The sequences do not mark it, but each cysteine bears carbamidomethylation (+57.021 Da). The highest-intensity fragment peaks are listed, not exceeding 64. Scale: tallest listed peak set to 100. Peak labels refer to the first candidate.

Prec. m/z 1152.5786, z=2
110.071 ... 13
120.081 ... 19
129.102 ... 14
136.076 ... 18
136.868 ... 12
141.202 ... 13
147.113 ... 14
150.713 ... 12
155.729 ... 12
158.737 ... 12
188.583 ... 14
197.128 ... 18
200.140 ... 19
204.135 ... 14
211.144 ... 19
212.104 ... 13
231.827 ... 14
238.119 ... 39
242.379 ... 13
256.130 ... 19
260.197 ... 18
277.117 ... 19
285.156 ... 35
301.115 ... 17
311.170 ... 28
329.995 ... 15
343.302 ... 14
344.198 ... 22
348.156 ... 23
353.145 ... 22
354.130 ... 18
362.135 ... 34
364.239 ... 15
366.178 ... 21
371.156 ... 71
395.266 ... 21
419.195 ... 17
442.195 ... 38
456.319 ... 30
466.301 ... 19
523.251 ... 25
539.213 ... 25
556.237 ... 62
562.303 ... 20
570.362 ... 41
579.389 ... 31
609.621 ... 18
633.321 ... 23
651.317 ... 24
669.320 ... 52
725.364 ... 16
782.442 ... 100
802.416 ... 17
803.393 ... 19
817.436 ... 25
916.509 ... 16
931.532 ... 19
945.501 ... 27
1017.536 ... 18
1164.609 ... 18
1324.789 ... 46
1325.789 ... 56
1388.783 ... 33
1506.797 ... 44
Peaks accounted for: [(147.113, "y1 +K"), (260.197, "y2 +L"), (456.319, "y4 +PV"), (570.362, "y5 +N"), (782.442, "y7 +PD"), (945.501, "y8 +Y"), (1506.797, "y13"), (256.130, "b2 +(+42.01)-VN"), (371.156, "b3 +D"), (442.195, "b4 +A"), (556.237, "b5 +N"), (669.320, "b6 +I"), (129.102, "y1-H2O"), (238.119, "b2-H2O"), (353.145, "b3-H2O"), (354.130, "b3-NH3"), (539.213, "b5-NH3"), (651.317, "b6-H2O"), (197.128, "internal PV"), (212.104, "internal NP"), (301.115, "internal NDA"), (311.170, "internal NPV"), (344.198, "internal PVF"), (523.251, "internal PDNPV"), (562.303, "internal PVFFA"), (725.364, "internal PVFFAY"), (120.081, "immonium F"), (136.076, "immonium Y")]
Top candidate: (+42.01)-VNDANIEPVFFAYPDNPVLK
Confidence: highly likely, 85%
Chemical formula: C108H158N24O32
Share of listed intensity explained: 54%
Precursor neutral mass: 2303.143 Da

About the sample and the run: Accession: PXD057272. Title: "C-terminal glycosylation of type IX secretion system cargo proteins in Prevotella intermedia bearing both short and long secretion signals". Source species: Prevotella intermedia ATCC 25611 = DSM 20706. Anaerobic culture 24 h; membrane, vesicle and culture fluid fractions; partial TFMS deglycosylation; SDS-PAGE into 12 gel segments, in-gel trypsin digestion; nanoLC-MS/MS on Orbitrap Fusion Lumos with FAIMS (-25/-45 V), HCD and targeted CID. Recorded for this sample: strain: ATCC 25611; medium: brain-heart infusion and tryptic soy broth with hemin, vitamin K and cysteine; time: 24 h growth. Digestion protease: trypsin. The mass spectrometer used for acquisition was Orbitrap Fusion Lumos.